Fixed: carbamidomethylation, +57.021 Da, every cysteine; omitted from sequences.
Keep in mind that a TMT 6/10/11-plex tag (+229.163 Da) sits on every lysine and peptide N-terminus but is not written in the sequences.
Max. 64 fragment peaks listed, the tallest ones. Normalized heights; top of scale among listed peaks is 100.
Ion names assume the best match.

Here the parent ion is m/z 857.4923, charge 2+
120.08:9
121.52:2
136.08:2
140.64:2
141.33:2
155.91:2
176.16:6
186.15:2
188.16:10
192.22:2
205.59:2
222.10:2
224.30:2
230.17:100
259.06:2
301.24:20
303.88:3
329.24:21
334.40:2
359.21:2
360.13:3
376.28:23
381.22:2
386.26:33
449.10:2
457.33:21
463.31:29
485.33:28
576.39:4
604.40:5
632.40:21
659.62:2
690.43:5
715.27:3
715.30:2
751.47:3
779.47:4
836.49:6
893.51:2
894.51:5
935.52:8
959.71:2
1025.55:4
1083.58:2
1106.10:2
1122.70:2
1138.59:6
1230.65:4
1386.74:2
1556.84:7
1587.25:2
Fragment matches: 230.17 (cleaved tag), 386.26 (b2), 463.31 (y2), 485.33 (b3), 376.28 (y1), 632.40 (b4), 329.24 (b1), 457.33 (a3), 301.24 (a1), 120.08 (imm(F)), 935.52 (y7), 1138.59 (b9), 836.49 (b6), 604.40 (a4), 690.43 (y4), 779.47 (b5), 576.39 (y3), 751.47 (a5), 360.13 (internal GGMN), 893.51 (b7)
Possible peptides:
1) VGVFFGGMNISK	high, 99%
Modifications: only the fixed ones
Chemical formula: C74[13C]8H130N16[15N]2O19S
Mass error: +0.6 ppm
Explained intensity: 81%
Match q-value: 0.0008
Precursor neutral mass: 1712.970 Da

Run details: Peptides were produced with trypsin as the protease. Instrument for these spectra: Q Exactive HF. Fragment peaks have been charge-reduced to 1+ wherever their charge could be determined.